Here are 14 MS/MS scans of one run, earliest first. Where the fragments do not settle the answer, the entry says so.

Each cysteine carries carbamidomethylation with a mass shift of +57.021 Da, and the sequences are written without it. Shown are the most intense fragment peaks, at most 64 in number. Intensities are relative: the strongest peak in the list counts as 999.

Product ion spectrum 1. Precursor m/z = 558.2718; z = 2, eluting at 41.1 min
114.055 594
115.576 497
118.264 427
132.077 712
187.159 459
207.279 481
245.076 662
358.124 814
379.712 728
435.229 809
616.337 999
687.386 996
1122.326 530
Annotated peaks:
ion	m/z
y5	616.337
y6	687.386
y7(2+)	379.712
b1	114.055
b3	358.124
y8-H2O(2+)	435.229
int(DE)	245.076
Peptide matches:
1) [Acetyl]-ADEAASEKPR [highly likely]
Theoretical neutral mass: 1114.5255 Da | Mass error: +3.2 ppm | Source protein: Cupin type-2 domain-containing protein (LOC112283078, A0A7I4E2A3) | Neutral mass: 1114.529 Da

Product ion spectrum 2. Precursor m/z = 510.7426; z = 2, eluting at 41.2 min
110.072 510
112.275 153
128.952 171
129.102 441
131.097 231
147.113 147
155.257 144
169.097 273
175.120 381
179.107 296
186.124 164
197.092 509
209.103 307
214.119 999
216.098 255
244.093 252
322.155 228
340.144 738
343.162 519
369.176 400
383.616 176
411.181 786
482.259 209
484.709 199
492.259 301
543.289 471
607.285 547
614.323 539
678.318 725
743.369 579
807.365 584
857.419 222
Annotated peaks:
ion	m/z
y1	175.120
y2	322.155
y4	492.259
y5	607.285
y6	678.318
y7	807.365
b2	214.119
b3	343.162
y5-CH4SO	543.289
y6-CH4SO	614.323
y7-CH4SO	743.369
b2-NH3	197.092
a2	186.124
Peptide matches:
1) VNEADAVM[Oxidation]R [almost certain]
Theoretical neutral mass: 1019.4706 Da | Mass error: +0.1 ppm | Neutral mass: 1019.471 Da

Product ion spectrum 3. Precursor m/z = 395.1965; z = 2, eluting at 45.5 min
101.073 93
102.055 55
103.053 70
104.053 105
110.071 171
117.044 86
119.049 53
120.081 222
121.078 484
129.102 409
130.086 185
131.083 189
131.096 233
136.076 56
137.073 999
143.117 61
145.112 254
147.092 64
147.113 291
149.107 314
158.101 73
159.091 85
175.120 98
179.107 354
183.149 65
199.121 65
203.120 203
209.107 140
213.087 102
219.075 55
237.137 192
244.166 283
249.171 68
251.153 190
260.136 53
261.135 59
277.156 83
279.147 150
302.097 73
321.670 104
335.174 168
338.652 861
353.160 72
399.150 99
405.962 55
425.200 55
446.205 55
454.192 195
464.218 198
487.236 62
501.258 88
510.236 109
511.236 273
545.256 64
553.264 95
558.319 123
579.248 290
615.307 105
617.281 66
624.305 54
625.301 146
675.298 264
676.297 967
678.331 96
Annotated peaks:
ion	m/z
y1	147.113
y3	335.174
y4	464.218
y5	579.248
y6	676.297
y6(2+)	338.652
y1-H2O	129.102
y1-NH3	130.086
y4-H2O	446.205
a2	183.149
int(DEG)	302.097
int(PDEG)	399.150
Imm-E	102.055
Imm-M	104.053
Peptide matches:
1) IPDEGMK [almost certain]
Theoretical neutral mass: 788.3738 Da | Mass error: +5.8 ppm | Source protein: Uncharacterized protein (LOC112292110, A9SNX1) | Neutral mass: 788.378 Da

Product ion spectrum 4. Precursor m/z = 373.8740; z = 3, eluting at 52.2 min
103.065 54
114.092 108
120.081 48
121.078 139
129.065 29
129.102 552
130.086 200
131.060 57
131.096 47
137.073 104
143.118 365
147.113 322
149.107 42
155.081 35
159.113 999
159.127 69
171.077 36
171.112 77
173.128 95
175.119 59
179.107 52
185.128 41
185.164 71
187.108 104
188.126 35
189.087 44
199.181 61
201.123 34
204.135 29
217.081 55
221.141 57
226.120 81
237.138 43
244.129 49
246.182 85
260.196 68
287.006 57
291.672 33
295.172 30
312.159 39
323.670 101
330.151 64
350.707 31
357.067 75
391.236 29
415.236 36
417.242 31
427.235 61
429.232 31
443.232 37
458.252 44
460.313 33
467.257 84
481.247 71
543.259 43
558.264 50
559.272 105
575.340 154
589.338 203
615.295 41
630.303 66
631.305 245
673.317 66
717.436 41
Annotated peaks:
ion	m/z
y1	147.113
y2	260.196
y3	391.236
y5	589.338
y5(2+)	295.172
y6	717.436
y8(2+)	467.257
b2	187.108
y1-H2O	129.102
y1-NH3	130.086
y6-NH3(2+)	350.707
y8-H2O(2+)	458.252
a2	159.113
int(PTMI)	443.232
Peptide matches:
1) SVTDKPTMIK [almost certain]
Theoretical neutral mass: 1118.6005 Da | Mass error: -0.3 ppm | Neutral mass: 1118.600 Da

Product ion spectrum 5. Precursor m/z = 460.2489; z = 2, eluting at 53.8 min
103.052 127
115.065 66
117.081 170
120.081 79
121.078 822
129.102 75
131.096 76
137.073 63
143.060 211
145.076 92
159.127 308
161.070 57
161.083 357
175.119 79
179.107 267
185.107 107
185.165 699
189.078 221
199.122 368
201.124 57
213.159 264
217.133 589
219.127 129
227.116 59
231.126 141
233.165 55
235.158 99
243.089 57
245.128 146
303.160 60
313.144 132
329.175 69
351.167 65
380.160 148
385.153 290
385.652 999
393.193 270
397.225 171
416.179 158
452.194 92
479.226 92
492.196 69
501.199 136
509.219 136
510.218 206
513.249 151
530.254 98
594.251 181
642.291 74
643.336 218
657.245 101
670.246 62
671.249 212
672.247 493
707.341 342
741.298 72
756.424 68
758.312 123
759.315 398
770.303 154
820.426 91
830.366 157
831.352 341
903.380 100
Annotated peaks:
ion	m/z
y3	351.167
y4	479.226
y5	594.251
y6	707.341
y7	820.426
b2	213.159
y1-H2O	129.102
y5-CH4SO	530.254
y6-CH4SO	643.336
y7-CH4SO	756.424
a2	185.165
Peptide matches:
1) VLIDQGM[Oxidation]K [highly likely]
Theoretical neutral mass: 918.4845 Da | Mass error: -1.3 ppm | Source protein: Small ribosomal subunit protein uS11c (rps11, Q6YXJ8) | Neutral mass: 918.483 Da

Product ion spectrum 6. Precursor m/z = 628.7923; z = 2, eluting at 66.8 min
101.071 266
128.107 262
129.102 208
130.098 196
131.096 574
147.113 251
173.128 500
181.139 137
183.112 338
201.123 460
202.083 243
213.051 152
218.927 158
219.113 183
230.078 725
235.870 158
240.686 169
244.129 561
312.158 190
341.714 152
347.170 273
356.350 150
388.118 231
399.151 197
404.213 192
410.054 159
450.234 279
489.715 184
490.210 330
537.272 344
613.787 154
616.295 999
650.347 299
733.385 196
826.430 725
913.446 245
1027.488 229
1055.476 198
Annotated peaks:
ion	m/z
y1	147.113
y4	404.213
y6	616.295
y8	826.430
b2	230.078
y1-H2O	129.102
y2-NH3	201.123
b2-NH3	213.051
a2	202.083
int(PDAD)	399.151
Peptide matches:
1) NDNSPLPDADAK [almost certain]
Theoretical neutral mass: 1255.5681 Da | Mass error: +1.6 ppm | Source protein: Uncharacterized protein (LOC112291799, A0A2K1JIX3) | Neutral mass: 1255.570 Da

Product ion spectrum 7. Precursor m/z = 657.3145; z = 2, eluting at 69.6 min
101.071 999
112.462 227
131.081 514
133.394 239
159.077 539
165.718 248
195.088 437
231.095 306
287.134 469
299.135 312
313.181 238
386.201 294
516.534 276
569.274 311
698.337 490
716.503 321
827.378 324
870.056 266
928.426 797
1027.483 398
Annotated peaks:
ion	m/z
y6	698.337
y7	827.378
y8	928.426
y9	1027.483
b2	159.077
b3	287.134
b4	386.201
y10-H2O(2+)	569.274
a2	131.081
int(TE)	231.095
Imm-Q	101.071
Peptide matches:
1) SAQVTESTDFTK [highly likely]
Theoretical neutral mass: 1312.6147 Da | Mass error: -0.2 ppm | Source protein: ATP citrate synthase (LOC112275098, A9RFY5) | Neutral mass: 1312.614 Da

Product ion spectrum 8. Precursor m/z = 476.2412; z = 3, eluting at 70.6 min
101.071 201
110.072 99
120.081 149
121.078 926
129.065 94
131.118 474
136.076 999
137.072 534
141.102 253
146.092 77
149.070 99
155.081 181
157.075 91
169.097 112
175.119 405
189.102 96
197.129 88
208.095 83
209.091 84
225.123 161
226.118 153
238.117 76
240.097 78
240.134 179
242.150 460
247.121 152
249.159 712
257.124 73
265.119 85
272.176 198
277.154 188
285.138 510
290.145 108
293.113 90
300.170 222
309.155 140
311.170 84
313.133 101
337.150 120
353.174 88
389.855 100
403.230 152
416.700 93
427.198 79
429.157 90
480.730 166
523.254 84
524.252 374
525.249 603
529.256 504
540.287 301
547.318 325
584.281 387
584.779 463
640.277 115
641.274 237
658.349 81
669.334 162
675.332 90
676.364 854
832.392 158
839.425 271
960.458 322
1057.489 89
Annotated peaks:
ion	m/z
y1	175.119
y2	290.145
y3	403.230
y4	540.287
y5	669.334
y6	832.392
y6(2+)	416.700
y8	960.458
y8(2+)	480.730
y9(2+)	529.256
y9(3+)	353.174
b2	242.150
y10-H2O(2+)	584.281
y10-NH3(2+)	584.779
b2-NH3	225.123
int(PGA)	226.118
Imm-Q	101.071
Imm-H	110.072
Imm-Y	136.076
Peptide matches:
1) LQQPGAYEHLDR [almost certain]
Theoretical neutral mass: 1425.7001 Da | Mass error: +1.2 ppm | Source protein: glutamate-1-semialdehyde 2,1-aminomutase (LOC112278364, A0A2K1IAM0) | Neutral mass: 1425.702 Da

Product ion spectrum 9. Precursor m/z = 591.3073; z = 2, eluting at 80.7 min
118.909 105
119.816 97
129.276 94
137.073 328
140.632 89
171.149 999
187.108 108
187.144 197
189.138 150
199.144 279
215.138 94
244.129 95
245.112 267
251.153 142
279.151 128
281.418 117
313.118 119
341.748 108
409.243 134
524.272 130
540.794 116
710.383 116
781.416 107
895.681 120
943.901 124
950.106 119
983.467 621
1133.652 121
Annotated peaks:
ion	m/z
y3	409.243
y4	524.272
y6	710.383
y7	781.416
y9	983.467
b2	199.144
a2	171.149
int(VS)	187.108
Peptide matches:
1) VVSDASVDYVK [almost certain]
Theoretical neutral mass: 1180.5976 Da | Mass error: +2.1 ppm | Source protein: PGR5-like protein 1A, chloroplastic (LOC112287583, A0A2K1JZ41) | Neutral mass: 1180.600 Da

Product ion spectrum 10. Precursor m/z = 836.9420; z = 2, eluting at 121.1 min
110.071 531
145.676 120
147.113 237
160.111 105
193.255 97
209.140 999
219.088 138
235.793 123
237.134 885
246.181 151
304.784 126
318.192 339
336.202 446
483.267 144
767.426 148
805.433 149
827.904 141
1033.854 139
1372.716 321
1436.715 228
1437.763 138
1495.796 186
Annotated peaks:
ion	m/z
y1	147.113
y2	246.181
b2	237.134
b3	336.202
b4	483.267
b7	767.426
b3-H2O	318.192
a2	209.140
Imm-H	110.071
Peptide matches:
1) HVVFGQVIEGM[Oxidation]DVVK [highly likely]
Theoretical neutral mass: 1671.8654 Da | Mass error: +2.4 ppm | Neutral mass: 1671.869 Da

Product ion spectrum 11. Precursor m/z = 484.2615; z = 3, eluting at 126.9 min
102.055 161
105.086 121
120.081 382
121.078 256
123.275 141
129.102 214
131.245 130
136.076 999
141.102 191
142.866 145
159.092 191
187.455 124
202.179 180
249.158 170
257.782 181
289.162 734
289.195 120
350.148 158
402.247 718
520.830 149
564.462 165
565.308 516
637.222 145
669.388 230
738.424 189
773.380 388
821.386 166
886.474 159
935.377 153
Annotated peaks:
ion	m/z
y3	289.162
y4	402.247
y5	565.308
b7	773.380
b8	886.474
Imm-E	102.055
Imm-F	120.081
Imm-Y	136.076
Peptide matches:
1) KPVEGFDIYLGGR [highly likely]
Theoretical neutral mass: 1449.7616 Da | Mass error: +0.7 ppm | Neutral mass: 1449.763 Da

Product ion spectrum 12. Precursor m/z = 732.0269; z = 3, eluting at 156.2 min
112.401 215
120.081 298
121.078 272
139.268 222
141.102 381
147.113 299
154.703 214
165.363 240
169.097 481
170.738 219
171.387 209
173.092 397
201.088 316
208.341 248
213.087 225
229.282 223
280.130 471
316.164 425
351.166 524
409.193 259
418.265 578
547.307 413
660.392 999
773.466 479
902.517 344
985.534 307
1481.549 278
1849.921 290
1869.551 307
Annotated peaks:
ion	m/z
y1	147.113
y4	418.265
y5	547.307
y6	660.392
y7	773.466
y8	902.517
b2	201.088
b3-H2O	280.130
b4-H2O	351.166
a2	173.092
int(AP-CO)	141.102
int(AP)	169.097
int(PAF)	316.164
Imm-F	120.081
Peptide matches:
1) EAPAFVDQGTEM[Oxidation]EILETGIK [highly likely]
Theoretical neutral mass: 2193.0511 Da | Mass error: +3.5 ppm | Neutral mass: 2193.059 Da

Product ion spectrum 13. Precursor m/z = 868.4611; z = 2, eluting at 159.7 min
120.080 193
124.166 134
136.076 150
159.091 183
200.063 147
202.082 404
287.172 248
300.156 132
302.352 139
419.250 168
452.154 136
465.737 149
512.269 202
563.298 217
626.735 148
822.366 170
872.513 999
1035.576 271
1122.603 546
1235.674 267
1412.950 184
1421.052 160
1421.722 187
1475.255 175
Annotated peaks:
ion	m/z
y5	563.298
y8	872.513
y9	1035.576
y10	1122.603
y11	1235.674
b3	202.082
int(LGE)	300.156
int(PIVSD)	512.269
Imm-Y	136.076
Peptide matches:
1) SGGLGELSYPIVSDITK [highly likely]
Theoretical neutral mass: 1734.9040 Da | Mass error: +2.1 ppm | Source protein: thioredoxin-dependent peroxiredoxin (PHYPA_000930, A0A2K1L8Z5) | Neutral mass: 1734.908 Da

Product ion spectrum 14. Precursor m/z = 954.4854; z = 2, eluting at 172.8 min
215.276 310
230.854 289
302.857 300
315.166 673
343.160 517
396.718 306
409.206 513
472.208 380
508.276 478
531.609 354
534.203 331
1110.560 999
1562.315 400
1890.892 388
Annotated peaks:
ion	m/z
y3	409.206
y4	508.276
y10	1110.560
b4	343.160
a4	315.166
Peptide matches:
1) GGDILENVSSVDTIVFDK [about even]
Neutral mass: 1906.956 Da

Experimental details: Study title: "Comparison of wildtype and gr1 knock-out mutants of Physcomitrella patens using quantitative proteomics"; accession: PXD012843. Organism: Physcomitrium patens. The study asks how loss of the plastid/mitochondrial glutathione reductase GR1 affects the moss proteome and redox balance. Wild-type background (redox sensor line) and gr1 knockout protonema were metabolically labelled with 15N and mixed, under low light or after 1 h of high light, with one label swap per light condition. The sample: material: protonema; treatment: low light; mixed genotypes: wild type background (plastid roGFP2 sensor line) and gr1 knockout. The proteins underwent trypsin digestion. Fragmentation by HCD; spectra measured on Q Exactive.